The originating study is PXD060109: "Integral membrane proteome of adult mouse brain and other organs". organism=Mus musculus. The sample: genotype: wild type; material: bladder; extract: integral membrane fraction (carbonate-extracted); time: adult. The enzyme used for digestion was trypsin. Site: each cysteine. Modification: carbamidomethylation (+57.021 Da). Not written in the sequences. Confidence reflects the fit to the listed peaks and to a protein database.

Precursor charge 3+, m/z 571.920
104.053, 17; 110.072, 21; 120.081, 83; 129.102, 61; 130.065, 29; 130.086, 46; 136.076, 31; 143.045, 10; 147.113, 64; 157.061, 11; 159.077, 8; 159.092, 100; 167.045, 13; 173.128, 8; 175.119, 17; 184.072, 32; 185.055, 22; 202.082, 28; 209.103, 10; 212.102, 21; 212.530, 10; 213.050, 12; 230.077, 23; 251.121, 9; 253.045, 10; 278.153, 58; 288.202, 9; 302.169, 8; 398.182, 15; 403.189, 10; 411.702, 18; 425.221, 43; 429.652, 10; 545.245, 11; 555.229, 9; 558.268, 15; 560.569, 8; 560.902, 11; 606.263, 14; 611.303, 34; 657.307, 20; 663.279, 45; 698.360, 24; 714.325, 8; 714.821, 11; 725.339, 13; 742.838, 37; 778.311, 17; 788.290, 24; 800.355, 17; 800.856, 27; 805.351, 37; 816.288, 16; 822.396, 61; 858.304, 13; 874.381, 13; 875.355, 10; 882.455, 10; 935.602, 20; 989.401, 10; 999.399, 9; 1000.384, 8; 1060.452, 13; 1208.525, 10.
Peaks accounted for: 147.11 (y1 +K), 278.15 (y2 +M), 425.22 (y3 +F), 611.30 (y4 +W), 725.34 (y5 +N), 822.40 (y6 +P), 411.70 (y6^2+), 657.31 (y10^2+), 714.33 (y11^2+ +N), 742.84 (y12^2+ +G), 800.36 (y13^2+ +D), 230.08 (b2 +ND), 989.40 (b9), 129.10 (y1-H2O), 130.09 (y1-NH3), 403.19 (y6-NH3^2+), 213.05 (b2-NH3), 202.08 (a2), 212.10 (PN internal), 398.18 (PNW internal), 104.05 (M immonium), 120.08 (F immonium), 136.08 (Y immonium), 159.09 (W immonium), 714.82 (y11^2+ 13C), 800.86 (y13^2+ 13C)
Best hit: NDGNYRGDPNWFMK
Estimated probability: 99%
Could also be: none found
Modified residues: none | Chemical formula: C75H104N22O23S | Theoretical neutral mass: 1712.7365 Da | Explained intensity: 60% | Bonds covered: 10 of 13 | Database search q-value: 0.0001 | Taxon: Mus musculus